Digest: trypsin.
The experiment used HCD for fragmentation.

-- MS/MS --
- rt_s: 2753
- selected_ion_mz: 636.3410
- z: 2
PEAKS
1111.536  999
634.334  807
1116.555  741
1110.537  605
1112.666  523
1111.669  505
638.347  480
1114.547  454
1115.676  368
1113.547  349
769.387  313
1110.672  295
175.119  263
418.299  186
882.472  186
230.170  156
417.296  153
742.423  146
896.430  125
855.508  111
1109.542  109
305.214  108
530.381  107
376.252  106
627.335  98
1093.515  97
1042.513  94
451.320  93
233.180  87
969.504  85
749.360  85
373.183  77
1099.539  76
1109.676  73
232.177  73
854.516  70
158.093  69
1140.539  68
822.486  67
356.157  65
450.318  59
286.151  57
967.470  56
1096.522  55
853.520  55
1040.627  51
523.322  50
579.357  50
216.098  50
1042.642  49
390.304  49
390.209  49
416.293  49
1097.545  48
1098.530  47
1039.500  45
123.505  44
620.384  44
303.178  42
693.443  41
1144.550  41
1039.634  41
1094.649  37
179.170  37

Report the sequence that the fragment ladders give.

The precursor's neutral mass is 1270.667 Da, given m/z 636.3410 and charge 2+.

y-ion series, C-terminus onward, starting at 19.018 (water plus a proton):
y1 175.119: +156.101 = R
y2 303.178: +128.059 = Q
y3 390.209: +87.031 = S
y5 634.334: +244.125 = a gap, perhaps F + P, or L/I + M
y6 749.360: +115.026 = D
y7 896.430: +147.070 = F
Delta (MH+ - last y): 375.24 = A with the terminal +304.21

b ladder, read from the N-terminal end, beginning with a proton (1.007):
b1 376.252: +375.245 = A with the terminal +304.21
b2 523.322: +147.070 = F
b3 638.347: +115.025 = D
b4 769.387: +131.040 = M
b5 882.472: +113.085 = L/I
b6 969.504: +87.032 = S
MH+ less water exceeds the last b ion by 284.16, corresponding to a gap, perhaps Q + R

The matched sequence, (tmtpro)-AFDMISQR, has a theoretical mass of 1270.666 Da. The steps do not tell L from I, so the letters chosen there are not shown by the ladders.

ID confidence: 0.99
What each peak is: 634.33 is y5; 638.35 is b3; 769.39 is b4; 175.12 is y1; 882.47 is b5; 896.43 is y7; 305.21 is whole tag; 376.25 is b1; 627.34 is prec-H2O²⁺; 969.50 is b6; 749.36 is y6; 373.18 is y3-NH3; 158.09 is y1-NH3; 286.15 is y2-NH3; 523.32 is b2; 390.21 is y3; 303.18 is y2